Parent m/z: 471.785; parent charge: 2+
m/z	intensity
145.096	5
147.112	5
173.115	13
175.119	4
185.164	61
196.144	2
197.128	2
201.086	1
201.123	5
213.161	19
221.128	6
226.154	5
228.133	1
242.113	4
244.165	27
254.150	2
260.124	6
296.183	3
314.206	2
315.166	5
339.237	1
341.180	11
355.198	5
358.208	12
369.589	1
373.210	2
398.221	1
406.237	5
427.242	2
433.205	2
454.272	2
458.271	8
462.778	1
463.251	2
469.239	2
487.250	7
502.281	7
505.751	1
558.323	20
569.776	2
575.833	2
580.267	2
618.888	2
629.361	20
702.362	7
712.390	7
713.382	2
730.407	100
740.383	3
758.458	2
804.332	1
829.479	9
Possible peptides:
- LVTASLNPK | 99%
Modified residues: none
Elemental formula: C42H75N11O13
Share of listed intensity explained: 77%
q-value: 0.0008
Neutral mass: 941.555 Da
Order not fixed by the main ion series: S5-L6
What each peak is:
| m/z | ion |
|---|---|
| 147.112 | y1 |
| 244.165 | y2 |
| 358.208 | y3 |
| 558.323 | y5 |
| 629.361 | y6 |
| 730.407 | y7 |
| 829.479 | y8 |
| 213.161 | b2 |
| 314.206 | b3 |
| 226.154 | y2-H2O |
| 341.180 | y3-NH3 |
| 712.390 | y7-H2O |
| 713.382 | y7-NH3 |
| 406.237 | y8-H2O++ |
| 185.164 | a2 |
| 462.778 | parent-H2O++ |
| 201.123 | VT internal |
| 228.133 | LN internal |
| 242.113 | TAS-H2O internal |
| 260.124 | TAS internal |
| 315.166 | SLN internal |
| 373.210 | TASL internal |

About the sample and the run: The sample derives from Arabidopsis thaliana. enzyme=trypsin.